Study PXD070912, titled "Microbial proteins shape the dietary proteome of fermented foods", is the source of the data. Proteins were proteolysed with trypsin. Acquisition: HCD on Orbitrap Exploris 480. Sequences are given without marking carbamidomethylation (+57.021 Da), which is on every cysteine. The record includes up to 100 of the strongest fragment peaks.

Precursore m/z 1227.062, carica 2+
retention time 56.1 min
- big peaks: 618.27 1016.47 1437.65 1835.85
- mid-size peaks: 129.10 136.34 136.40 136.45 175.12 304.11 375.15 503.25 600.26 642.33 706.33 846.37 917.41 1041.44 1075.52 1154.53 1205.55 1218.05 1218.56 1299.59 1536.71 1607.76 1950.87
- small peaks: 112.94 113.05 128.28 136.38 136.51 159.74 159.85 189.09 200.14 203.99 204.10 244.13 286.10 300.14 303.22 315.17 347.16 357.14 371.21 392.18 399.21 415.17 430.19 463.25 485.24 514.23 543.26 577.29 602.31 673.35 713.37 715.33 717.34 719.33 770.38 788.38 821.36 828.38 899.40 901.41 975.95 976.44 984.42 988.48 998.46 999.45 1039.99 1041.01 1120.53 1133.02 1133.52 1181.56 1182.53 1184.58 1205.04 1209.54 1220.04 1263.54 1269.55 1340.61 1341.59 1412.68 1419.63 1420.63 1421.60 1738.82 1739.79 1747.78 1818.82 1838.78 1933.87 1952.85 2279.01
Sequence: TSDAKDPMAVPADLGYDENCKR (prob. 0.99)
Elemental formula: C101H161N29O38S2
Matched intensity: 82%
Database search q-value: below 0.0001
Observed mass: 2452.109 Da
Fragment assignments: 175.12 [y1]; 303.22 [y2]; 463.25 [y3]; 577.29 [y4]; 706.33 [y5]; 821.36 [y6]; 984.42 [y7]; 1041.44 [y8]; 1154.53 [y9]; 1269.55 [y10]; 1340.61 [y11]; 1437.65 [y12]; 719.33 [y12^2]; 1536.71 [y13]; 1607.76 [y14]; 1738.82 [y15]; 1835.85 [y16]; 1950.87 [y17]; 975.95 [y17^2]; 1039.99 [y18^2]; 1075.52 [y19^2]; 1133.02 [y20^2]; 189.09 [b2]; 304.11 [b3]; 375.15 [b4]; 503.25 [b5]; 618.27 [b6]; 715.33 [b7]; 846.37 [b8]; 917.41 [b9]; 1016.47 [b10]; 1184.58 [b12]; 1299.59 [b13]; 1412.68 [b14]; 1747.78 [b17]; 2279.01 [b21]; 1419.63 [y12-H2O]; 1420.63 [y12-NH3]; 1818.82 [y16-NH3]; 1933.87 [y17-NH3]; 286.10 [b3-H2O]; 357.14 [b4-H2O]; 485.24 [b5-H2O]; 600.26 [b6-H2O]; 899.40 [b9-H2O]; 998.46 [b10-H2O]; 999.45 [b10-NH3]; 347.16 [a4]; 988.48 [a10]; 1218.05 [parent-H2O^2]; 1218.56 [parent-NH3^2]; 200.14 [int(AK)]; 244.13 [int(KD)]; 300.14 [int(PMA)]; 315.17 [int(DAK)]; 399.21 [int(PMAV)]; 415.17 [int(DPMA)]; 976.44 [y17^2 M+1]; 1133.52 [y20^2 M+1]